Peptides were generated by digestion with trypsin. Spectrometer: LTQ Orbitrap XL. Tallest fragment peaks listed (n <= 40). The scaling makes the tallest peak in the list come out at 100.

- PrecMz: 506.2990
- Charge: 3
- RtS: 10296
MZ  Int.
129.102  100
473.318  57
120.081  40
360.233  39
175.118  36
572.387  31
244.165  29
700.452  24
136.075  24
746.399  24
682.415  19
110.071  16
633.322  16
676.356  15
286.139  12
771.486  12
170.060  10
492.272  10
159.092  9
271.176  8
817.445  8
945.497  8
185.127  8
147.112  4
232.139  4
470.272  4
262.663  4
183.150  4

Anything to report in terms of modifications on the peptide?
No modification to report.

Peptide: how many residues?
Peptide length = 13 residues.

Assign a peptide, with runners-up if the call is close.
KFELDLAQVLGKR (secure)

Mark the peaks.
175.12 -> y1 +R, 360.23 -> y3 +GK, 473.32 -> y4 +L, 572.39 -> y5 +V, 700.45 -> y6 +Q, 771.49 -> y7 +A, 633.32 -> b5, 746.40 -> b6 +L, 817.45 -> b7 +A, 945.50 -> b8 +Q, 185.13 -> int LA, 120.08 -> imm F

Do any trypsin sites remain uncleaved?
2: after K1 and K12.

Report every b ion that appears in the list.
b5, b6, b7 and b8.

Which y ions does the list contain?
y1, y3, y4, y5, y6 and y7.

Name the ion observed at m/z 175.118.
It is y1 at m/z 175.118: the last residue (R), charge 1+.